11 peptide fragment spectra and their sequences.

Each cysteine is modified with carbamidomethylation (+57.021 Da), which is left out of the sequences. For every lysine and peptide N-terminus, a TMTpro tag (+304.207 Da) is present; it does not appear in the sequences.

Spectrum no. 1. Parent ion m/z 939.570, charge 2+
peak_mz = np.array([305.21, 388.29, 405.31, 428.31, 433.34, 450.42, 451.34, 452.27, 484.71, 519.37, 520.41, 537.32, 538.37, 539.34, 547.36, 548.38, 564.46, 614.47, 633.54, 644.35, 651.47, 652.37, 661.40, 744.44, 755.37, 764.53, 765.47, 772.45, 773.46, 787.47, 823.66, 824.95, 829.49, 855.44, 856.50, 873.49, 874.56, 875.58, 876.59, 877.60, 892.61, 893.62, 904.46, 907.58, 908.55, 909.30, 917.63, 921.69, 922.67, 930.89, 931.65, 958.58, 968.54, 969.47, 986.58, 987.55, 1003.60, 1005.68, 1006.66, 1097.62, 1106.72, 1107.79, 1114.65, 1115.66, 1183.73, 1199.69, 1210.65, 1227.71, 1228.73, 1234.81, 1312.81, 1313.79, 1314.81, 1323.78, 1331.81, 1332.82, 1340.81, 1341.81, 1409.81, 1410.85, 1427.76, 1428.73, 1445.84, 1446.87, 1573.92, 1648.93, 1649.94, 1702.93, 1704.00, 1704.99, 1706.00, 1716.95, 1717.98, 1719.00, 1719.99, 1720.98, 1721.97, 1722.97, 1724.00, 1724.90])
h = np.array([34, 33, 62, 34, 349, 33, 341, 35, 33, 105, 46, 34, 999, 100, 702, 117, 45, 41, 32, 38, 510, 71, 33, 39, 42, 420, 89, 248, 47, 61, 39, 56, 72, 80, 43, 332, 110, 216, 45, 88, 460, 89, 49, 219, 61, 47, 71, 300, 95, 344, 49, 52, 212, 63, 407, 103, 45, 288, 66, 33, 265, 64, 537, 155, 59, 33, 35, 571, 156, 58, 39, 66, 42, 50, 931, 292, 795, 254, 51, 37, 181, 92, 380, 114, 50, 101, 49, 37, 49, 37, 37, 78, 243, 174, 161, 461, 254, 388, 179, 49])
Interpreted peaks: 451.34 y1 +K | 538.37 y2 +S | 651.47 y3 +I | 764.53 y4 +L | 892.61 y5 +Q | 1005.68 y6 +L | 1106.72 y7 +T | 1234.81 y8 +Q | 1331.81 y9 +P | 1445.84 y10 +N | 433.34 b1 +Q | 547.36 b2 +N | 644.35 b3 +P | 772.45 b4 +Q | 873.49 b5 +T | 986.58 b6 +L | 1114.65 b7 +Q | 1227.71 b8 +L | 1340.81 b9 +I | 1427.76 b10 +S | 633.54 y3-H2O | 875.58 y5-NH3 | 1313.79 y9-H2O | 755.37 b4-NH3 | 855.44 b5-H2O | 968.54 b6-H2O | 1097.62 b7-NH3 | 1210.65 b8-NH3 | 1323.78 b9-NH3 | 1409.81 b10-H2O | 405.31 a1 | 519.37 a2 | 744.44 a4 | 958.58 a6 | 1199.69 a8 | 1312.81 a9 | 930.89 p-H2O 2+ | 452.27 y1 M+1 | 539.34 y2 M+1 | 548.38 b2 M+1 | 652.37 y3 M+1 | 765.47 y4 M+1 | 773.46 b4 M+1 | 876.59 y5-NH3 M+1 | 893.62 y5 M+1 | 987.55 b6 M+1 | 1006.66 y6 M+1 | 1107.79 y7 M+1 | 1115.66 b7 M+1 | 1228.73 b8 M+1 | 1332.82 y9 M+1 | 1341.81 b9 M+1 | 1428.73 b10 M+1 | 1446.87 y10 M+1
Interpretation: QNPQTLQLISK (very high)
Monoisotopic mass: 1877.1231 Da
Bond coverage: 10 of 10
Source protein: Mediator of RNA polymerase II transcription subunit 17 (MED17, Q9NVC6)
Residues: 139-149
Protein's organism: Homo sapiens

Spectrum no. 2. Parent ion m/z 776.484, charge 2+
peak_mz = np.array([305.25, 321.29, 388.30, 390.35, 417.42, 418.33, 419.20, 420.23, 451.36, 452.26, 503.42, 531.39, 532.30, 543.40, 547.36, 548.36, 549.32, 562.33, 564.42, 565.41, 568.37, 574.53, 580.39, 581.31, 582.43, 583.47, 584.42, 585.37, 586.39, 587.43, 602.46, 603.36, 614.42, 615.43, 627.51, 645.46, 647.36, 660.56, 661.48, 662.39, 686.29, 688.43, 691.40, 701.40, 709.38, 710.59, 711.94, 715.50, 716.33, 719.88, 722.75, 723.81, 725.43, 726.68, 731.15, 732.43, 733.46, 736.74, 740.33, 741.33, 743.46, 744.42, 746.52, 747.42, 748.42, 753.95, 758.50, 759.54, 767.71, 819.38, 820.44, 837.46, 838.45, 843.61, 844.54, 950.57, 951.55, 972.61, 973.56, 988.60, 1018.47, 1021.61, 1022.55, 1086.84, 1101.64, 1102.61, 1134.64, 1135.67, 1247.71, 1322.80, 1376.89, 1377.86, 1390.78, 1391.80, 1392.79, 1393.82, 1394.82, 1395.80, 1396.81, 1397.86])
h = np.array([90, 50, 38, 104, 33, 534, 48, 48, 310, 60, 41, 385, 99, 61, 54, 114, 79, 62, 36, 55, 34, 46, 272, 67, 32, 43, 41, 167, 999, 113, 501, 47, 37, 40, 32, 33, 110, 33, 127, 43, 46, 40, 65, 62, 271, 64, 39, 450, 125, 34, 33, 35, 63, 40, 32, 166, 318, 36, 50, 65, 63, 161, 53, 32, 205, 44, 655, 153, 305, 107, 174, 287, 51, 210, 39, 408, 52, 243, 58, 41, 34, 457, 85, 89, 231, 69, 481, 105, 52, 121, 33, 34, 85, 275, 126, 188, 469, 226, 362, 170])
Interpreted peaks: 451.36 y1 +K | 580.39 y2 +E | 709.38 y3 +E | 837.46 y4 +Q | 950.57 y5 +L | 1021.61 y6 +A | 1134.64 y7 +L | 418.33 b1 +L | 531.39 b2 +L | 602.46 b3 +A | 715.50 b4 +L | 843.61 b5 +Q | 972.61 b6 +E | 1101.64 b7 +E | 562.33 y2-H2O | 691.40 y3-H2O | 819.38 y4-H2O | 820.44 y4-NH3 | 585.37 b3-NH3 | 390.35 a1 | 503.42 a2 | 574.53 a3 | 767.71 p-H2O 2+ | 452.26 y1 M+1 | 532.30 b2 M+1 | 581.31 y2 M+1 | 603.36 b3 M+1 | 716.33 b4 M+1 | 838.45 y4 M+1 | 844.54 b5 M+1 | 951.55 y5 M+1 | 973.56 b6 M+1 | 1022.55 y6 M+1 | 1102.61 b7 M+1 | 1135.67 y7 M+1
Interpretation: LLALQEEK (very high)
Monoisotopic mass: 1550.9529 Da
Bond coverage: 7 of 7
Source protein: G protein pathway suppressor 2 (GPS2, Q13227)
Residues: 76-83
Protein's organism: Homo sapiens

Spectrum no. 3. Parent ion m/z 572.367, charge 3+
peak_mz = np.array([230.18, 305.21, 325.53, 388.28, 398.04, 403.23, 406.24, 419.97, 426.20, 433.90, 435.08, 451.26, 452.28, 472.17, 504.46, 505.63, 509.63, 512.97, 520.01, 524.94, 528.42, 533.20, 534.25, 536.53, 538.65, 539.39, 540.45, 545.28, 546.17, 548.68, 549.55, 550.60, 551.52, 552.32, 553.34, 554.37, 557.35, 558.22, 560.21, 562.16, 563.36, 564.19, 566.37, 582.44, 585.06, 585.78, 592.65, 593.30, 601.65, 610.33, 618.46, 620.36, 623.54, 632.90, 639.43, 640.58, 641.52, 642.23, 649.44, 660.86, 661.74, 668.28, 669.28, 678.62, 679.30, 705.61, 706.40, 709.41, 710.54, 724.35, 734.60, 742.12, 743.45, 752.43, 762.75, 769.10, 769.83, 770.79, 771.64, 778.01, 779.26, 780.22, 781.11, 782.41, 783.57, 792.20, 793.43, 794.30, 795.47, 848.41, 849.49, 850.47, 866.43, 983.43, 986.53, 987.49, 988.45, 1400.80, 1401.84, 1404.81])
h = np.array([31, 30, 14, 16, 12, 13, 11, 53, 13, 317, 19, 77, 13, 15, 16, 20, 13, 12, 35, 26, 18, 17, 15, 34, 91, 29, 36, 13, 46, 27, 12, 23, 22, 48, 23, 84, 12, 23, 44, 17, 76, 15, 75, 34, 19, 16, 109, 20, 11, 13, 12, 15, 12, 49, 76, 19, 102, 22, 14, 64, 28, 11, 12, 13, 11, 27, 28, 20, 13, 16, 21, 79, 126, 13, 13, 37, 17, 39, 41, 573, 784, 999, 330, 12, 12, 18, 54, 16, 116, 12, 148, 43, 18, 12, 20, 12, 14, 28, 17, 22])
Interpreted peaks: 451.26 y1 +K | 552.32 y2 +T | 639.43 y3 +S | 849.49 y5 +PL | 641.52 y6 2+ +K | 433.90 b2 2+ +EK | 538.65 b4 2+ +PL | 582.44 b5 2+ +S | 566.37 p-H2O 3+ | 452.28 y1 M+1 | 553.34 y2 M+1 | 640.58 y3 M+1 | 850.47 y5 M+1
Interpretation: EKPLSTK (high)
Monoisotopic mass: 1714.0811 Da
Bond coverage: 5 of 6
Source protein: E3 ubiquitin-protein ligase ZNF598 (ZNF598, Q86UK7)
Residues: 838-844
Protein's organism: Homo sapiens

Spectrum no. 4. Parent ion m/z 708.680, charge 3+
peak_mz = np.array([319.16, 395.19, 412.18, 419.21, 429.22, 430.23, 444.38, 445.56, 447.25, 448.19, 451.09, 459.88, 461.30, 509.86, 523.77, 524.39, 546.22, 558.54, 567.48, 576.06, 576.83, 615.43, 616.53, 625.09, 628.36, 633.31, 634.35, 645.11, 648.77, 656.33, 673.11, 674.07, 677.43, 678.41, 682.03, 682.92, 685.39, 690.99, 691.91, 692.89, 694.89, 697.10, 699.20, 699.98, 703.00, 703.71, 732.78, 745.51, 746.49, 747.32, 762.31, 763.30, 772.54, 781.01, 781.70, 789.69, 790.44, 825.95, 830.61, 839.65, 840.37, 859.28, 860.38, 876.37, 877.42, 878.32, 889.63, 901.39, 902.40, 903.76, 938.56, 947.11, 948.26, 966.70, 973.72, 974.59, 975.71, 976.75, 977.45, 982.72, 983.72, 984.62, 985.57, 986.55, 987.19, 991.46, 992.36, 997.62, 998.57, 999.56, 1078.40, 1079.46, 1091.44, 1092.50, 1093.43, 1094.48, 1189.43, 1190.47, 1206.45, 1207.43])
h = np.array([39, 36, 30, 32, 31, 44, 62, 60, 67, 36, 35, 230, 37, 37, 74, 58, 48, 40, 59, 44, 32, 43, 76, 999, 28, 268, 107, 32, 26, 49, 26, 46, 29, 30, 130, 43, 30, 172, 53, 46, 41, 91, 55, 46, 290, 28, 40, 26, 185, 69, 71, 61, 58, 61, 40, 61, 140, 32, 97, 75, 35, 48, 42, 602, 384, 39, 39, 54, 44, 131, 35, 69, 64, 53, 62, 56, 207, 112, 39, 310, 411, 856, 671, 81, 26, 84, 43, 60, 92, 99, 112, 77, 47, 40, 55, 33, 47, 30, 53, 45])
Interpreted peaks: 319.16 y3 +SGR | 447.25 y4 +Q | 546.22 y5 +V | 633.31 y6 +S | 762.31 y7 +E | 876.37 y8 +N | 991.46 y9 +D | 1078.40 y10 +S | 1206.45 y11 +Q | 461.30 b1 +R | 459.88 b6 2+ | 625.09 b9 2+ +QSD | 682.03 b10 2+ +N | 746.49 b11 2+ +E | 903.76 b14 2+ +SVQ | 975.71 b16 2+ +SG | 830.61 b13-H2O 2+ | 634.35 y6 M+1 | 877.42 y8 M+1 | 992.36 y9 M+1 | 1079.46 y10 M+1 | 1207.43 y11 M+1
Interpretation: RPSGSEQSDNESVQSGR (very high)
Monoisotopic mass: 2123.0164 Da
Bond coverage: 11 of 16
Source protein: RNA polymerase-associated protein CTR9 homolog (CTR9, Q6PD62)
Residues: 1095-1111
Protein's organism: Homo sapiens

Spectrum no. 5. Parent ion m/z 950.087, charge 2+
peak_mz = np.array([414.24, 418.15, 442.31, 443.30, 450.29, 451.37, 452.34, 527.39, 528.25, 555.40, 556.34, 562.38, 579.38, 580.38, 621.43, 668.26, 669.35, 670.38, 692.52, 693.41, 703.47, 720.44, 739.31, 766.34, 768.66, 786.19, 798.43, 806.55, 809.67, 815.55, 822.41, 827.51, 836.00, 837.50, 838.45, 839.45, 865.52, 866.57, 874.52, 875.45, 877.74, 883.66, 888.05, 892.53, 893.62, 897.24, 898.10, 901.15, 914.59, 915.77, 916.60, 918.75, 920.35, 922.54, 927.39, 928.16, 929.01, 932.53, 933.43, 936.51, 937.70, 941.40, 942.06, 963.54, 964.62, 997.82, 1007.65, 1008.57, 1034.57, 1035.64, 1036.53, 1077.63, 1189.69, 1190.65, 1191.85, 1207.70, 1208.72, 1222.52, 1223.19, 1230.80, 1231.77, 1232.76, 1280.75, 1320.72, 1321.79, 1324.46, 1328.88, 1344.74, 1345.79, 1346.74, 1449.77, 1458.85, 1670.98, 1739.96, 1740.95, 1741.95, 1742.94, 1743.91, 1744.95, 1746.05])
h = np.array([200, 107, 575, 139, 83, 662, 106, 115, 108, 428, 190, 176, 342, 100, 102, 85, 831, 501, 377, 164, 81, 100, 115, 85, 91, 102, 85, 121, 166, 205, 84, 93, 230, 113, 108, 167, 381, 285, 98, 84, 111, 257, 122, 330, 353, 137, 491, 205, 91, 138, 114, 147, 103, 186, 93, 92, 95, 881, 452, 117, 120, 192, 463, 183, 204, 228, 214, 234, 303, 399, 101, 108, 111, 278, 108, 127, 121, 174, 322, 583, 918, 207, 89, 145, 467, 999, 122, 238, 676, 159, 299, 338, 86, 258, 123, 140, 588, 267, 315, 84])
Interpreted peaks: 451.37 y1 +K | 579.38 y2 +Q | 692.52 y3 +I | 892.53 y5 +SL | 963.54 y6 +A | 1034.57 y7 +A | 1230.80 y9 +PV | 1344.74 y10 +N | 442.31 b1 +H | 555.40 b2 +I | 669.35 b3 +N | 766.34 b4 +P | 865.52 b5 +V | 936.51 b6 +A | 1007.65 b7 +A | 1207.70 b9 +SL | 1320.72 b10 +I | 562.38 y2-NH3 | 1077.63 b8-NH3 | 1189.69 b9-H2O | 1190.65 b9-NH3 | 414.24 a1 | 527.39 a2 | 837.50 a5 | 942.06 p-NH3 2+ | 443.30 b1 M+1 | 452.34 y1 M+1 | 556.34 b2 M+1 | 580.38 y2 M+1 | 693.41 y3 M+1 | 1191.85 b9-NH3 M+1 | 1208.72 b9 M+1
Interpretation: HINPVAASLIQK (very high)
Monoisotopic mass: 1898.1599 Da
Bond coverage: 10 of 11
Source protein: Serine/threonine-protein kinase PLK1 (PLK1, P53350)
Residues: 273-284
Protein's organism: Homo sapiens

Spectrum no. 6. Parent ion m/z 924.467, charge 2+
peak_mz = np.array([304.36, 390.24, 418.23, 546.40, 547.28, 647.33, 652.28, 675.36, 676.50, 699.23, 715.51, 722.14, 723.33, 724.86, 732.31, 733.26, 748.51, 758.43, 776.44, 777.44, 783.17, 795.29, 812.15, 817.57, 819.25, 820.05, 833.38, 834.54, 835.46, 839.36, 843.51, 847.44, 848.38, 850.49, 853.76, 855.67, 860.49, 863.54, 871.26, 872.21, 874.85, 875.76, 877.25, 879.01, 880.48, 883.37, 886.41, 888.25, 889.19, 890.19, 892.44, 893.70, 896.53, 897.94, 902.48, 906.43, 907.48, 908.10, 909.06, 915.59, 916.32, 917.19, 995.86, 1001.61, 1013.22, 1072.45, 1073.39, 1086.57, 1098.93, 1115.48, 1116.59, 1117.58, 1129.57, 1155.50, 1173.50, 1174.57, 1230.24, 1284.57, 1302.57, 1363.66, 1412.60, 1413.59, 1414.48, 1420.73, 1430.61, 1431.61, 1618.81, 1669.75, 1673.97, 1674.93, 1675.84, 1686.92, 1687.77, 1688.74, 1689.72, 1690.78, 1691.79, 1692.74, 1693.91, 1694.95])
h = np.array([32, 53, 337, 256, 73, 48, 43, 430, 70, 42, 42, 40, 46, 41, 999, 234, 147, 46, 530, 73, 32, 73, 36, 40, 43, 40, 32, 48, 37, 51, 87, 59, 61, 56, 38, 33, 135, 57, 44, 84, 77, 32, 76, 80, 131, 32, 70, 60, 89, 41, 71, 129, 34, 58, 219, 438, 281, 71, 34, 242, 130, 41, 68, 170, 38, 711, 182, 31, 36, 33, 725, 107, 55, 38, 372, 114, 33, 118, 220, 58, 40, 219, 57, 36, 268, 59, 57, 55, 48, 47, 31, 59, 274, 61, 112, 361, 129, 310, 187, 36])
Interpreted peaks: 732.31 y7 | 847.44 y8 +D | 1072.45 y10 +PQ | 1173.50 y11 +T | 1302.57 y12 +E | 1430.61 y13 +Q | 418.23 b1 +L | 546.40 b2 +Q | 675.36 b3 +E | 776.44 b4 +T | 1001.61 b6 +PQ | 1116.59 b7 +D | 1363.66 b9 +CS | 1420.73 b10 +G | 1155.50 y11-H2O | 1284.57 y12-H2O | 1412.60 y13-H2O | 1413.59 y13-NH3 | 758.43 b4-H2O | 390.24 a1 | 647.33 a3 | 748.51 a4 | 915.59 p-H2O 2+ | 547.28 b2 M+1 | 676.50 b3 M+1 | 733.26 y7 M+1 | 777.44 b4 M+1 | 1073.39 y10 M+1 | 1117.58 b7 M+1 | 1174.57 y11 M+1 | 1414.48 y13-NH3 M+1 | 1431.61 y13 M+1
Interpretation: LQETPQDCSGGPVR (very high)
Monoisotopic mass: 1846.9168 Da
Bond coverage: 8 of 13
Source protein: Histone-lysine N-methyltransferase 2D (KMT2D, O14686)
Residues: 51-64
Protein's organism: Homo sapiens

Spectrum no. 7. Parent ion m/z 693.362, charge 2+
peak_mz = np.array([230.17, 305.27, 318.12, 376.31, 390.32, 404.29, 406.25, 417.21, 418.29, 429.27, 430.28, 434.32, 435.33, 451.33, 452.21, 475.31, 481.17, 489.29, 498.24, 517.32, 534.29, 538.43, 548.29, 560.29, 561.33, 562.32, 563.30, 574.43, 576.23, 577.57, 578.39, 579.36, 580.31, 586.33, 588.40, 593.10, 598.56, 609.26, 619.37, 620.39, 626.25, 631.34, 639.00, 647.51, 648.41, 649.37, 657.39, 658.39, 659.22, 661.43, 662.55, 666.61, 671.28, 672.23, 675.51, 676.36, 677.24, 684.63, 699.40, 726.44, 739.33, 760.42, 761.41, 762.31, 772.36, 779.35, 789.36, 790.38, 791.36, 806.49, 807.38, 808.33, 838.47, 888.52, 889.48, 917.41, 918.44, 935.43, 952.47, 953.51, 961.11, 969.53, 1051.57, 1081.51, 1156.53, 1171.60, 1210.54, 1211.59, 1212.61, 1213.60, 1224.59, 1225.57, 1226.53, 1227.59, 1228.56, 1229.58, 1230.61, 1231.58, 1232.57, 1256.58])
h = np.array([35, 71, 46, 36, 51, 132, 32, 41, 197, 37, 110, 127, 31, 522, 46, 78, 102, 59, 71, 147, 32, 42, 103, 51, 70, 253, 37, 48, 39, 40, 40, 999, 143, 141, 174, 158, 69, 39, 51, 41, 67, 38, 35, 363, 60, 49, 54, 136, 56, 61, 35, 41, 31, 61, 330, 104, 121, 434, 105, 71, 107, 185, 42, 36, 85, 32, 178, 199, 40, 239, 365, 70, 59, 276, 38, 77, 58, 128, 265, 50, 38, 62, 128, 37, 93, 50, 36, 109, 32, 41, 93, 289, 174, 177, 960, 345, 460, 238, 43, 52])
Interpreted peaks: 498.24 y3 +YCR | 626.25 y4 +Q | 739.33 y5 +L | 838.47 y6 +V | 952.47 y7 +N | 434.32 b1 +E | 548.29 b2 +N | 647.51 b3 +V | 760.42 b4 +L | 888.52 b5 +Q | 1051.57 b6 +Y | 1211.59 b7 +C | 318.12 y2-NH3 | 481.17 y3-NH3 | 609.26 y4-NH3 | 935.43 y7-NH3 | 406.25 a1 | 619.37 a3 | 684.63 p-H2O 2+ | 435.33 b1 M+1 | 648.41 b3 M+1 | 761.41 b4 M+1 | 889.48 b5 M+1 | 953.51 y7 M+1 | 1212.61 b7 M+1
Interpretation: ENVLQYCR (very high)
Monoisotopic mass: 1384.7094 Da
Bond coverage: 7 of 7
Source protein: Proliferation marker protein Ki-67 (MKI67, P46013)
Residues: 255-262
Protein's organism: Homo sapiens

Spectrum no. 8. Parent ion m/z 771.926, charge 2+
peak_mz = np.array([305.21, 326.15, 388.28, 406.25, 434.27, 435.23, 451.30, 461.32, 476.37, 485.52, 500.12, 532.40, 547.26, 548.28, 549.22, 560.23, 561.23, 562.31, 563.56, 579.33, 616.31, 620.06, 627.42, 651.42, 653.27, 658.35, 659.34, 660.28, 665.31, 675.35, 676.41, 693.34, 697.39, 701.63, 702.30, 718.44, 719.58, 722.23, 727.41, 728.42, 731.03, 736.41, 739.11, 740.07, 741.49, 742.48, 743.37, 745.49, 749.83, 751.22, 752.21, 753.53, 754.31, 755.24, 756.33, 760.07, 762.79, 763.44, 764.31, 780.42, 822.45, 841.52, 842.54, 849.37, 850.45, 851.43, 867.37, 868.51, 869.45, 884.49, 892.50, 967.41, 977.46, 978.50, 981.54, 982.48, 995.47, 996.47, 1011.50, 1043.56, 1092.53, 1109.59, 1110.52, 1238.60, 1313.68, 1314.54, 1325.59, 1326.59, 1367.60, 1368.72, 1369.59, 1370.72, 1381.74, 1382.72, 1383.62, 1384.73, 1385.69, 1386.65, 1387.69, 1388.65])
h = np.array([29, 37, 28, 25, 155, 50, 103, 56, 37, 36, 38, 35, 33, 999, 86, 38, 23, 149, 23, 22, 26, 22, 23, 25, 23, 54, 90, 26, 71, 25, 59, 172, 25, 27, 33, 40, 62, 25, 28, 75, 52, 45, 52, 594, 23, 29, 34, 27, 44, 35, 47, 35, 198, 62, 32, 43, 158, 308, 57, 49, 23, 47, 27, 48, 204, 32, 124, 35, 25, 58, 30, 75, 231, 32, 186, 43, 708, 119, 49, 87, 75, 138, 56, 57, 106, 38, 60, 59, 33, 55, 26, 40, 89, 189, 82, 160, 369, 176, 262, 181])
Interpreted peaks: 451.30 y1 +K | 548.28 y2 +P | 763.44 y4 +SQ | 850.45 y5 +S | 981.54 y6 +M | 1109.59 y7 +Q | 434.27 b1 +E | 562.31 b2 +Q | 693.34 b3 +M | 780.42 b4 +S | 867.37 b5 +S | 995.47 b6 +Q | 659.34 y3-NH3 | 745.49 y4-H2O | 675.35 b3-H2O | 849.37 b5-H2O | 977.46 b6-H2O | 406.25 a1 | 665.31 a3 | 762.79 p-H2O 2+ | 435.23 b1 M+1 | 549.22 y2 M+1 | 660.28 y3-NH3 M+1 | 764.31 y4 M+1 | 851.43 y5 M+1 | 868.51 b5 M+1 | 982.48 y6 M+1 | 996.47 b6 M+1 | 1110.52 y7 M+1
Interpretation: EQMSSQPK (very high)
Monoisotopic mass: 1541.8369 Da
Bond coverage: 7 of 7
Source protein: Anamorsin (CIAPIN1, Q6FI81)
Residues: 264-271
Protein's organism: Homo sapiens

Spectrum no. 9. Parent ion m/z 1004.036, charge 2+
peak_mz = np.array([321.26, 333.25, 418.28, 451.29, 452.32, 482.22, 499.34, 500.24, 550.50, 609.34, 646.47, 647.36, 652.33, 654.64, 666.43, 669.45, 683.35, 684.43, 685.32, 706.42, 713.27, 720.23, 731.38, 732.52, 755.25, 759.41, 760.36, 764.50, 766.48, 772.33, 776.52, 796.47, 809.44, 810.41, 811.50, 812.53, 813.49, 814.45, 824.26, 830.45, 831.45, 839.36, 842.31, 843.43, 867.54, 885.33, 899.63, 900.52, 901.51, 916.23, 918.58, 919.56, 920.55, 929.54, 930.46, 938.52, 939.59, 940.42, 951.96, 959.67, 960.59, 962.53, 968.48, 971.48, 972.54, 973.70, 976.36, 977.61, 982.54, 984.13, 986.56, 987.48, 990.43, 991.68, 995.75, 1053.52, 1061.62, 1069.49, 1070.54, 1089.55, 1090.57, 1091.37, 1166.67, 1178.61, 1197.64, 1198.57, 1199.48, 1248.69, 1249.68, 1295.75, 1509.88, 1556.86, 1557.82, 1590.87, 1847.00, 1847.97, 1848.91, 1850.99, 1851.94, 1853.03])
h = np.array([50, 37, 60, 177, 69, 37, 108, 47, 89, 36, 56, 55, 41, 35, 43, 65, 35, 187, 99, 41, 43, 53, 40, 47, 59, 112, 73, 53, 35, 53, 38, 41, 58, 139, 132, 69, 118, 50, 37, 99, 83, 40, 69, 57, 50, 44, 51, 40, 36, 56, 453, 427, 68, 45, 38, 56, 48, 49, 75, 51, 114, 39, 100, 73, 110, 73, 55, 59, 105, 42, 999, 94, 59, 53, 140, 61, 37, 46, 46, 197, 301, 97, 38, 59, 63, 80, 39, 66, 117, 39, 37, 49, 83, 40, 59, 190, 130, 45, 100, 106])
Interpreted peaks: 499.34 y4 | 810.41 y7 +PTL | 938.52 y8 +Q | 842.31 b4 | 1069.49 b6 +LN | 1197.64 b7 +Q | 482.22 y4-NH3 | 824.26 b4-H2O | 500.24 y4 M+1
Interpretation: FCTELNQPTLPNIR (high)
Monoisotopic mass: 2006.0580 Da
Bond coverage: 4 of 13
Source protein: Endonuclease/exonuclease/phosphatase family domain-containing protein 1 (EEPD1, Q7L9B9)
Residues: 311-324
Protein's organism: Homo sapiens

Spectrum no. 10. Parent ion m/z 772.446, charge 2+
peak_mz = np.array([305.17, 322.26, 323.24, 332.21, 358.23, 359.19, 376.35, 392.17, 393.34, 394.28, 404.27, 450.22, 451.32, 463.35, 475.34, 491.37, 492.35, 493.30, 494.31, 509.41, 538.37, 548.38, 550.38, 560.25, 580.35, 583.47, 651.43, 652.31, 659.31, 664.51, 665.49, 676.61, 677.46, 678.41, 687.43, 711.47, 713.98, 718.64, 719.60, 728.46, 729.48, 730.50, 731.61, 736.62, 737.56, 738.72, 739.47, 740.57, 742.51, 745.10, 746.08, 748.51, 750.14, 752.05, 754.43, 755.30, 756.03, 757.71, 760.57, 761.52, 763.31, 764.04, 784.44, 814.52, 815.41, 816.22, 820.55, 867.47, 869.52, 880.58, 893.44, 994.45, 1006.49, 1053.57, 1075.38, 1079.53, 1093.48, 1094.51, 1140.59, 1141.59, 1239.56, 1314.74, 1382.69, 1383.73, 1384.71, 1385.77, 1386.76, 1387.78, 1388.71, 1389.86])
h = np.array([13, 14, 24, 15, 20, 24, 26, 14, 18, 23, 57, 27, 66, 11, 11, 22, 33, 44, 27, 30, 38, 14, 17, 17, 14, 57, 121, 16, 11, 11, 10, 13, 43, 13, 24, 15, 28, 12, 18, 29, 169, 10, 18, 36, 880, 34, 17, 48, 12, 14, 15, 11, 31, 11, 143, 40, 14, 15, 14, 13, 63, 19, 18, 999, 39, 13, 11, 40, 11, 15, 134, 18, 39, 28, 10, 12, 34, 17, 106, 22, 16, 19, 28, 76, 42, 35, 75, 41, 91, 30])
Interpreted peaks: 451.32 y1 +K | 538.37 y2 +S | 651.43 y3 +L | 867.47 y5 +TD | 1053.57 y7 +GE | 1140.59 y8 +S | 404.27 b1 +V | 491.37 b2 +S | 677.46 b4 +GE | 893.44 b6 +TD | 1006.49 b7 +L | 1093.48 b8 +S | 376.35 a1 | 652.31 y3 M+1 | 678.41 b4 M+1 | 1094.51 b8 M+1 | 1141.59 y8 M+1
Interpretation: VSGETDLSK (high)
Monoisotopic mass: 1542.8750 Da
Bond coverage: 6 of 8
Source protein: Inositol monophosphatase 2 (IMPA2, O14732)
Residues: 159-167
Protein's organism: Homo sapiens

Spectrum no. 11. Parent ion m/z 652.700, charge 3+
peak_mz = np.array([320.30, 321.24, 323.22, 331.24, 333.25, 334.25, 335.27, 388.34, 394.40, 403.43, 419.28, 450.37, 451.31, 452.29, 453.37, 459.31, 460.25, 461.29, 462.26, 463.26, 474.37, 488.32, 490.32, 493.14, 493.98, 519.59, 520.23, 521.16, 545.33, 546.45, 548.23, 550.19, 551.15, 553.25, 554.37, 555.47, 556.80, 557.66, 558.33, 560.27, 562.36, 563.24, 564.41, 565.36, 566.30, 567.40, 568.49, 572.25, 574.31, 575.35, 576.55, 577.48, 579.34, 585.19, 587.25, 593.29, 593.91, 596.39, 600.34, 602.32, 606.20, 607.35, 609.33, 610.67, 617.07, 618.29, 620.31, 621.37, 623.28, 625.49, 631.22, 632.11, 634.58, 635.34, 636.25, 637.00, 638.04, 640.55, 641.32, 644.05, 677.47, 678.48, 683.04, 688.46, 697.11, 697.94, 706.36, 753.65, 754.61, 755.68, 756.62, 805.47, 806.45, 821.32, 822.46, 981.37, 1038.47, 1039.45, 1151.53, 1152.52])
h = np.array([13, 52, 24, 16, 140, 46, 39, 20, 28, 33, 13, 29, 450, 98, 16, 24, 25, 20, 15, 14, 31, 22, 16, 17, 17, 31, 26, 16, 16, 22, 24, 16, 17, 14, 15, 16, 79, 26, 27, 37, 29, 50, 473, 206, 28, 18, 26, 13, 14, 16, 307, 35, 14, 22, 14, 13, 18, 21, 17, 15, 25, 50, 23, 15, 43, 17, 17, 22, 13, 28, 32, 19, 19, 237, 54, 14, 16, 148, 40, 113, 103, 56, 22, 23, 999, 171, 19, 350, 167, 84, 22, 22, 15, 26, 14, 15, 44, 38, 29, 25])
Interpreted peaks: 451.31 y1 +K | 564.41 y2 +L | 677.47 y3 +I | 805.47 y4 +Q | 488.32 y6 2+ +GL | 568.49 y7 2+ +C | 520.23 b2 +NT | 821.32 b4 +WD | 1038.47 b6 +CG | 1151.53 b7 +L | 576.55 b7 2+ | 640.55 b8 2+ +Q | 697.11 b9 2+ +I | 753.65 b10 2+ +L | 452.29 y1 M+1 | 565.36 y2 M+1 | 806.45 y4 M+1 | 822.46 b4 M+1 | 1152.52 b7 M+1
Interpretation: NTWDCGLQILK (very high)
Monoisotopic mass: 1955.0796 Da
Bond coverage: 8 of 10
Source protein: Tricarboxylate transport protein, mitochondrial (SLC25A1, P53007)
Residues: 258-268
Protein's organism: Homo sapiens

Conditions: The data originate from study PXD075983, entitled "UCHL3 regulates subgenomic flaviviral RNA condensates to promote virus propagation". Species sampled: Homo sapiens. The study asks which host proteins associate with Zika virus subgenomic flaviviral RNA (sfRNA) during infection. HEK293 cells expressing a BoxB-tagged sfRNA or a control RNA motif together with the BASU biotin ligase were infected with Zika virus or mock-infected, and biotinylated proteins were captured on streptavidin and quantified by isobaric-labelled LC-MS/MS. Biotin-labelled proteins captured on streptavidin magnetic beads, eluted by boiling, digested, TMT labelled, peptides fractionated; LC-MS/MS on Q Exactive Orbitrap. Sample conditions: strain: HEK293; material: streptavidin pulldown of cell lysate; extract: biotinylated proteins (BASU proximity labelling, streptavidin enrichment); mixed conditions: ZIKV sfRNA-BoxB or control RNA motif, Zika virus or mock infection. Proteolysis: trypsin. Instrument: Q Exactive HF, CID. Fragment m/z values are accurate only to about 0.5.